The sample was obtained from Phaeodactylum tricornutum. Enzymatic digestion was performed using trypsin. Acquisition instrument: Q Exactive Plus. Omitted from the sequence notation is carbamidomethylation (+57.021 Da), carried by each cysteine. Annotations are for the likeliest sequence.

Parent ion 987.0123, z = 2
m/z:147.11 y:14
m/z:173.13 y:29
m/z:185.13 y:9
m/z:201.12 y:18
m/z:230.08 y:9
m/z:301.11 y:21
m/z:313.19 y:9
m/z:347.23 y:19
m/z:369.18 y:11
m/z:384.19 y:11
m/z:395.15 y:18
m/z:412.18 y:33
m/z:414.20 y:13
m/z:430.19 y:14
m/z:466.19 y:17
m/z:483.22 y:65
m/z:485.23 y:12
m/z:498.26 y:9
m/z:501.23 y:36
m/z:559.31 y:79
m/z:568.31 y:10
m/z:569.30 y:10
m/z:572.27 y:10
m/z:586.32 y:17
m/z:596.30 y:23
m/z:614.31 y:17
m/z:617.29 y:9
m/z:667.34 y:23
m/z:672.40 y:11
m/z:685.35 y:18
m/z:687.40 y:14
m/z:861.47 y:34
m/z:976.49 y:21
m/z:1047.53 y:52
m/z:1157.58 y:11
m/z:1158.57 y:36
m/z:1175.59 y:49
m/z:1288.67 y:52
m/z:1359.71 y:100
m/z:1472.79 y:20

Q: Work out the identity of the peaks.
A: 147.11: y1 +K, 347.23: y3 +SI, 559.31: y5 +PD, 687.40: y6 +K, 861.47: y8 +SS, 976.49: y9 +D, 1047.53: y10 +A, 1175.59: y11 +Q, 1288.67: y12 +I, 1359.71: y13 +A, 1472.79: y14 +I, 201.12: b2 +SL, 430.19: b5 +GGD, 501.23: b6 +A, 614.31: b7 +I, 685.35: b8 +A, 1157.58: y11-H2O, 1158.57: y11-NH3, 412.18: b5-H2O, 483.22: b6-H2O, 596.30: b7-H2O, 667.34: b8-H2O, 173.13: a2, 185.13: internal-AI, 230.08: internal-GGD, 301.11: internal-GGDA, 313.19: internal-AIQ

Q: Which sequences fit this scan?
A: SLGGDAIAIQADSSKPDSIK
Estimated confidence: 99%

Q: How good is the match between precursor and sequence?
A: Calculated m/z: 987.0129; error: -0.6 ppm.

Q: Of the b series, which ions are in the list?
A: b2, b5, b6, b7 and b8.